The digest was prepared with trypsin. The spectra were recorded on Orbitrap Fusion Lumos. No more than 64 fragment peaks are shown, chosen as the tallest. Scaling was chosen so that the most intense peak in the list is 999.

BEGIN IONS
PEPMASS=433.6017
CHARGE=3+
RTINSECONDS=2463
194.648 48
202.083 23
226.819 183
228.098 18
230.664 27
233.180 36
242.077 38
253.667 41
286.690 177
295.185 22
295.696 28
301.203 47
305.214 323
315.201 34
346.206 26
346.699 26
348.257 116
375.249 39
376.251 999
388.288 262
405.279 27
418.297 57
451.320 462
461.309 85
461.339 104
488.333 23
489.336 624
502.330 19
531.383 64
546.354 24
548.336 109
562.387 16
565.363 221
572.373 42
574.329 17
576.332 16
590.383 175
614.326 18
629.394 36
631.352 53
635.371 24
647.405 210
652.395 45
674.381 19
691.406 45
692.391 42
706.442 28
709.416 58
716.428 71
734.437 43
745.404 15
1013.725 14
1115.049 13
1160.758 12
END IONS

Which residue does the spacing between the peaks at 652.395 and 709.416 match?
Gap 57.021: glycine (G), residue mass 57.021.

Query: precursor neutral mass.
1297.783 Da; that is (m/z − 1.00728) times 3.

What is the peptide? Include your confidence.
  [TMTpro]-AITGSNK[TMTpro] - 99%

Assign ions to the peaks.
internal SN	202.083
tag ion	305.214
y4-H2O++	346.206
y4-NH3++	346.699
a1	348.257
b1	376.251
y1	451.320
a2	461.339
b2	489.336
y2-NH3	548.336
a3	562.387
y2	565.363
b3-H2O	572.373
b3	590.383
b4-H2O	629.394
y3-NH3	635.371
b4	647.405
y3	652.395
y4-H2O	691.406
y4-NH3	692.391
a5	706.442
y4	709.416
b5-H2O	716.428
b5	734.437

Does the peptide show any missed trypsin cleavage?
Zero missed sites.